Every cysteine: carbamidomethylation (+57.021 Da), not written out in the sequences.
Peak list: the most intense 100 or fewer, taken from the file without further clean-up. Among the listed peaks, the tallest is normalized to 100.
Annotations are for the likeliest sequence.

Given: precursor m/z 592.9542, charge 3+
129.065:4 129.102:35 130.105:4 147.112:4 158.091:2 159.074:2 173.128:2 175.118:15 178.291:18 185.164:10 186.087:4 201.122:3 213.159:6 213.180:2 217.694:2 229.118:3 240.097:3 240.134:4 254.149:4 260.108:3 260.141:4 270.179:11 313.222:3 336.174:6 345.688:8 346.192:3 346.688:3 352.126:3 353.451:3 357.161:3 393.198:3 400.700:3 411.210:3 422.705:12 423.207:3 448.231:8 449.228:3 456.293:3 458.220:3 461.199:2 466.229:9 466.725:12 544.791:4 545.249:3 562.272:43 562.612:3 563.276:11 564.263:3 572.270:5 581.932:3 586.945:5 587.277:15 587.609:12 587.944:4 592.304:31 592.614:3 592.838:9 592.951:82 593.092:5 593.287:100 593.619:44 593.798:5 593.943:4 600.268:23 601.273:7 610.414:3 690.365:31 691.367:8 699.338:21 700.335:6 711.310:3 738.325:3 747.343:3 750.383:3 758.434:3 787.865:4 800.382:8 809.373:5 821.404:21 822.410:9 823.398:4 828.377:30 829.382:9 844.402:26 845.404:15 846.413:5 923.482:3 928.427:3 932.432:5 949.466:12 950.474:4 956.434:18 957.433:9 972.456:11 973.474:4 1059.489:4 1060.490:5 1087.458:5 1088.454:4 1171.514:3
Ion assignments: 175.12 y1 +R | 448.23 y3 +CL | 562.27 y4 +N | 690.37 y5 +K | 345.69 y5++ | 821.40 y6 +M | 411.21 y6++ | 949.47 y7 +Q | 186.09 b2 +GQ | 600.27 b5 +REE | 699.34 b6 +V | 828.38 b7 +E | 956.43 b8 +Q | 545.25 y4-NH3 | 932.43 y7-NH3 | 466.73 y7-NH3++ | 1060.49 y8-H2O | 787.87 y12-NH3++ | 158.09 a2 | 800.38 a7 | 586.95 prec-H2O+++ | 587.28 prec-NH3+++ | 592.95 prec+++ | 201.12 internal EV-CO | 229.12 internal EV | 260.14 internal MK | 346.19 y5++ M+1 | 563.28 y4 M+1 | 587.61 prec-NH3+++ M+1 | 587.94 prec-NH3+++ M+2 | 593.29 prec+++ M+1 | 593.62 prec+++ M+2 | 601.27 b5 M+1 | 691.37 y5 M+1 | 700.34 b6 M+1 | 822.41 y6 M+1 | 829.38 b7 M+1 | 950.47 y7 M+1 | 957.43 b8 M+1
Top candidate: GQREEVEQMKNCLR
Certainty: almost certain, 99%
Modified residues: only the fixed ones; Formula: C70H121N25O25S2; Protein: Hsp70-binding protein 1 (Hspbp1, Q99P31); Location: 83-96; Taxon: Mus musculus; Observed mass: 1775.841 Da; Stretches of unproven order: G1-Q2, R3-E5, C12-L13

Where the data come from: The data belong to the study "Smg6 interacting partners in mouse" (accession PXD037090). The sample was sourced from Mus musculus. Experimental condition: material: chromatoid body from testis; genotype: control (Smg6 floxed, Ngn3-Cre negative); extract: DDX4 immunoprecipitation (chromatoid body isolation). The sample was digested using trypsin. Tandem mass spectra were obtained on LTQ Orbitrap Elite by means of HCD fragmentation.